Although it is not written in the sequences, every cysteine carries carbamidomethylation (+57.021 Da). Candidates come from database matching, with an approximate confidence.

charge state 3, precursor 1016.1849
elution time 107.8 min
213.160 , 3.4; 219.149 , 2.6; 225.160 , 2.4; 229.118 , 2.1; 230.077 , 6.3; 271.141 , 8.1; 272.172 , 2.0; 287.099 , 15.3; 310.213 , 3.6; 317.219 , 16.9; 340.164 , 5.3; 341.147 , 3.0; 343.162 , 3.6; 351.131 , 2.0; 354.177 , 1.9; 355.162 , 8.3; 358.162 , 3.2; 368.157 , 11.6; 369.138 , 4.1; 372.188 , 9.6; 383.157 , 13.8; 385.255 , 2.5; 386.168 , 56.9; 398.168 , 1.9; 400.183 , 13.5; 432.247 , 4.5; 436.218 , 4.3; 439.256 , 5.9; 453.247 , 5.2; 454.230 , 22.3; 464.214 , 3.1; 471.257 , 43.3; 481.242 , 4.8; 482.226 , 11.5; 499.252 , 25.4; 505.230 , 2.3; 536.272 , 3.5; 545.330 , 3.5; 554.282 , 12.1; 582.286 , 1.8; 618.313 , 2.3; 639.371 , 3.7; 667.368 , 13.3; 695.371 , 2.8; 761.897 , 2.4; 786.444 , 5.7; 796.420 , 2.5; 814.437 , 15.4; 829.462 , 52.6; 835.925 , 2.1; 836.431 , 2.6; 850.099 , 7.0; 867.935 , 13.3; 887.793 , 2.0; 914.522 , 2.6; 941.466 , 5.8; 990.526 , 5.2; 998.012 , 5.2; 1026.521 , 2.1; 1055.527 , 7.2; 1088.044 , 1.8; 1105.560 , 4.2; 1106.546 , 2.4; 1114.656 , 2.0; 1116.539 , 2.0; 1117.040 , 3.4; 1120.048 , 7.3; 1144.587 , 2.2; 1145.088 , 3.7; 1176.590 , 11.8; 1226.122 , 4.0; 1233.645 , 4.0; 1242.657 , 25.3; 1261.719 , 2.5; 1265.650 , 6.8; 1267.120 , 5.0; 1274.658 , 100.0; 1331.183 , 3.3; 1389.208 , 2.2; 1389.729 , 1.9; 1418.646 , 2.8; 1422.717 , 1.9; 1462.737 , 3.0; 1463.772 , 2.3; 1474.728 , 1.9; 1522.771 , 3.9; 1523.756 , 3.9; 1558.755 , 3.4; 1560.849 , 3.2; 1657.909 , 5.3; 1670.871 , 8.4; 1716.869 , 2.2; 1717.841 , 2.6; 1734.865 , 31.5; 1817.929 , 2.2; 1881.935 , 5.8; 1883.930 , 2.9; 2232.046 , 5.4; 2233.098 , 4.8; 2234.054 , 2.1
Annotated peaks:
mz,ion
213.160,internal VL
229.118,internal DI
230.077,internal ND
271.141,b(3)
287.099,internal GND
310.213,internal IPV
317.219,y(3)
343.162,internal NDI
358.162,internal LED
368.157,b(4)-H2O
369.138,b(4)-NH3
386.168,b(4)
400.183,internal GNDI
432.247,y(4)
439.256,internal PVLE
471.257,a(5)
481.242,b(5)-H2O
482.226,b(5)-NH3
499.252,b(5)
505.230,internal EDLF
545.330,y(5)
554.282,internal PVLED
667.368,internal PVLEDL
695.371,b(7)
761.897,y(14)²⁺
867.935,y(16)²⁺
941.466,y(17)²⁺
990.526,y(9)
998.012,y(18)²⁺
1055.527,y(19)²⁺
1088.044,y(20)-CH4SO²⁺
1105.560,y(10)
1120.048,y(20)²⁺
1144.587,y(21)-CH4SO²⁺
1145.088,y(21)-CH4SO²⁺ M+1
1176.590,y(21)²⁺
1226.122,y(22)²⁺
1233.645,y(11)
1242.657,y(23)-CH4SO²⁺
1265.650,y(23)-H2O²⁺
1274.658,y(23)²⁺
1331.183,y(24)²⁺
1522.771,y(14)
1670.871,y(16)-CH4SO
1716.869,y(16)-H2O
1717.841,y(16)-NH3
1734.865,y(16)
1817.929,y(17)-CH4SO
1881.935,y(17)
Plausible peptides:
  VGNDIPVLEDLFPDTSTKDAM[Oxidation]NLLDGIK	99%
Modified residues: oxidation on M21 | Matched intensity: 68% | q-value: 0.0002 | Residues whose order the peaks leave open: V1-N3, P13-D14, T15-T17, A20-L23, G26-K28

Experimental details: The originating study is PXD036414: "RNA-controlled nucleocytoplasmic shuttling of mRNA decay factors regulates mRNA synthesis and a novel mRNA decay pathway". The biological source of the sample is Saccharomyces cerevisiae. Digestion protease: trypsin. Run on Q Exactive, fragmented with HCD.